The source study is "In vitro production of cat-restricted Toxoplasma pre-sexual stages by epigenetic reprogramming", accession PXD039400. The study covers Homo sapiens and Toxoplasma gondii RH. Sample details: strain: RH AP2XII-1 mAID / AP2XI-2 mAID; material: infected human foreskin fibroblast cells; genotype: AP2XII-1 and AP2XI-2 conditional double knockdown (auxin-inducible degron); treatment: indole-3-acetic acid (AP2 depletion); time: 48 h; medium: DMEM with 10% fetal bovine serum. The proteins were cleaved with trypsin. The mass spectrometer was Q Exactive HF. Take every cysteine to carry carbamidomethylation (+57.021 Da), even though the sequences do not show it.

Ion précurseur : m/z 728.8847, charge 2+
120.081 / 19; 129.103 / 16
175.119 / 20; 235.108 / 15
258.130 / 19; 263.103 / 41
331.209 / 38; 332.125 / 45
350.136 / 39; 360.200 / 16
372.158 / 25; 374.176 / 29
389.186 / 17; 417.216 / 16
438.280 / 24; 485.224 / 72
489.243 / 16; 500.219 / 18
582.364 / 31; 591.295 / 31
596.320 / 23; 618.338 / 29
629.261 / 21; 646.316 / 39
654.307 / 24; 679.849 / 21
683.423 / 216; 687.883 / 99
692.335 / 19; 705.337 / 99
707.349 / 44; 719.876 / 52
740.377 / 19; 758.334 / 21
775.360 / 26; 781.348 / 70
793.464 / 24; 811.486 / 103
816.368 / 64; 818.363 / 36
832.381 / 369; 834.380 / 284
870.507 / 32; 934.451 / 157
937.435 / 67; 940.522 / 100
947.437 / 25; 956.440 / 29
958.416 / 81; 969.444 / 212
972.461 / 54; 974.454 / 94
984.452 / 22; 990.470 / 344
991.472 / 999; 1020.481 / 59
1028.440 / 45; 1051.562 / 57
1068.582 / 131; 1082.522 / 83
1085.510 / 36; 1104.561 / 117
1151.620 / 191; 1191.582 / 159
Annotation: {"y6": 683.423, "y10-64": 1151.620, "y9": 1068.582, "y7": 811.486, "y8": 940.522, "y9-17": 1051.562, "p-18^2": 719.876, "b3-17": 372.158, "b5-17": 629.261, "y1": 175.119, "b4-17": 500.219, "b3": 389.186}
Putative peptide: QLM(ox)QEQPLQVAR - probable
PTMs: oxidation on M3
Intensity explained: 18%
Bond coverage: 5 of 11
Protein: 26S proteasome regulatory subunit 7, putative (BN1205_028150, B6KRJ2)
Position in protein: 98-109